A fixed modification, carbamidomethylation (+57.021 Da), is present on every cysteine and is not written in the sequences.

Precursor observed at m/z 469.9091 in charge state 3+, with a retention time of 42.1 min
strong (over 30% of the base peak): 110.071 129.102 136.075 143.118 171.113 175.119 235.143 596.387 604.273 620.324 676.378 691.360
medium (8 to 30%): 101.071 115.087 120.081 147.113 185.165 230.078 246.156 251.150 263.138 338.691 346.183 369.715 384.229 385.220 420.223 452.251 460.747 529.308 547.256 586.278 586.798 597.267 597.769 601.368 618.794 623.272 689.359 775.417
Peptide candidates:
  TPYGQGLADETKK: fairly confident, 90%
Elemental formula: C61H98N16O22 | Calculated mass: 1406.7042 Da | Error: +0.9 ppm | Share of listed intensity explained: 34% | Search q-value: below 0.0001 | Neutral mass: 1406.705 Da
Peak annotations: 101.071: Imm-Q; 129.102: y1-18; 136.075: Imm-Y; 147.113: y1; 171.113: a2; 346.183: y6^2; 547.256: b5; 604.273: b6; 620.324: y5; 691.360: y6

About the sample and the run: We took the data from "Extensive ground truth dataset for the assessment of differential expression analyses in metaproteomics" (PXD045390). Peptides were generated by digestion with trypsin. Fragment spectra were generated by HCD and measured on Orbitrap Exploris 480.